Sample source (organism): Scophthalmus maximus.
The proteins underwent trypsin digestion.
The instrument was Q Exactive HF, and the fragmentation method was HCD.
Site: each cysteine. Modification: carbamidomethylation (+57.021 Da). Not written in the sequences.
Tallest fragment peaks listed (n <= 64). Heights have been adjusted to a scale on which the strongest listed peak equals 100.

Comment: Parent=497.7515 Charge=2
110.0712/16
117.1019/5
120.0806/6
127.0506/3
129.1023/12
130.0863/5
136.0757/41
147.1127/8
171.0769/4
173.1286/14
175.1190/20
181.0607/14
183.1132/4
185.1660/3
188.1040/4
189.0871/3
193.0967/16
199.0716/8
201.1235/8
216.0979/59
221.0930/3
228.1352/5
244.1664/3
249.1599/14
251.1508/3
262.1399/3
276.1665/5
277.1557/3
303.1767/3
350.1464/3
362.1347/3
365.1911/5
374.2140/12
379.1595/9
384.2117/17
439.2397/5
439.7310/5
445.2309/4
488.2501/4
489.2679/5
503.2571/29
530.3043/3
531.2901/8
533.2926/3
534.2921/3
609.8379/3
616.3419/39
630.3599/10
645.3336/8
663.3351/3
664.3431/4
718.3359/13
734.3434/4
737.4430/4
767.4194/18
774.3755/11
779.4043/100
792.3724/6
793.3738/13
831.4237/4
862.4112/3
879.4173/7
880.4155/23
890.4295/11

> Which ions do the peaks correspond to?
779.4043 is y6; 216.0979 is b2; 136.0757 is imm. Y; 616.3419 is y5; 503.2571 is y4; 175.1190 is y1; 249.1599 is internal YL-CO; 374.2140 is y3; 890.4295 is y7-NH3; 379.1595 is b3; 199.0716 is b2-NH3; 445.2309 is y7-H2O^2; 188.1040 is a2; 303.1767 is y2; 362.1347 is b3-NH3; 277.1557 is internal YL

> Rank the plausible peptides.
  SQYLEAQR (confidence 99%)

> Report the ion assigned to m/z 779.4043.
The identity of the m/z 779.4043 peak is y6: the last 6 residues (YLEAQR), charge 1+.

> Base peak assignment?
m/z 779.4043: y6, the last 6 residues (YLEAQR), charge 1+.